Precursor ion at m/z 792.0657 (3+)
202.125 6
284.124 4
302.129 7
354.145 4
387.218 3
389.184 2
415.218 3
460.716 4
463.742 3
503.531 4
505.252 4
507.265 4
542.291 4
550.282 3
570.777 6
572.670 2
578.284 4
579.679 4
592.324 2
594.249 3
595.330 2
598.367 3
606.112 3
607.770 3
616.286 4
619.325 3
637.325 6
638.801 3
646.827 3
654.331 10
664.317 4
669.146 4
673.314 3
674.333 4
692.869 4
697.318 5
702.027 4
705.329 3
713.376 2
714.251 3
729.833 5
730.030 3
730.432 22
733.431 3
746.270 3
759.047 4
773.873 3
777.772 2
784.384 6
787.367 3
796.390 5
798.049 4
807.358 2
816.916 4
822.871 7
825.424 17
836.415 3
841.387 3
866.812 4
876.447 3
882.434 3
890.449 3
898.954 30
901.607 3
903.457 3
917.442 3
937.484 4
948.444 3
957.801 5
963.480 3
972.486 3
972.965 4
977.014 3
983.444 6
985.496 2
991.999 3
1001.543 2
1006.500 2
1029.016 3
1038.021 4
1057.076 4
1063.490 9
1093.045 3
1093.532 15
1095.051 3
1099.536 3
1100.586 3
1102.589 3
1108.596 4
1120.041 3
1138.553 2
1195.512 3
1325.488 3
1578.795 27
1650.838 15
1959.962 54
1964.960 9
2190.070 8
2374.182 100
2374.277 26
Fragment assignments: b3-H2O 284.12 | b3 302.13 | b4 415.22 | y10-NH3(2+) 542.29 | b5 578.28 | y11(2+) 619.33 | b12-H2O(2+) 664.32 | b12(2+) 673.31 | y12(2+) 692.87 | y19(3+) 730.03 | y6 730.43 | b14(2+) 787.37 | b7 796.39 | y15-NH3(2+) 816.92 | b15(2+) 822.87 | y15(2+) 825.42 | y16-NH3(2+) 890.45 | y16(2+) 898.95 | y10 1100.59 | y14 1578.80 | y17 1959.96 | precursor 2374.18
Peptide candidates:
1. VSDIYFAGHFHANNAPMILTR - confident, 99%
Elemental formula: C108H160N30O29S
Precursor error: +2.7 ppm
Cleavages seen: 12 of 20
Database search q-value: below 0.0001
Protein's organism: Flavobacterium johnsoniae
Precursor neutral mass: 2373.175 Da
Residues the ladder does not order: V1-S2, G8-H9, P16-R21

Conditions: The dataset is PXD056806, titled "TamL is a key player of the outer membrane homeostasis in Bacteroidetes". Sample species: Flavobacterium johnsoniae. Recorded for this sample: medium: CYE medium. The peptides come from proteins digested with trypsin. Data acquired on timsTOF Pro.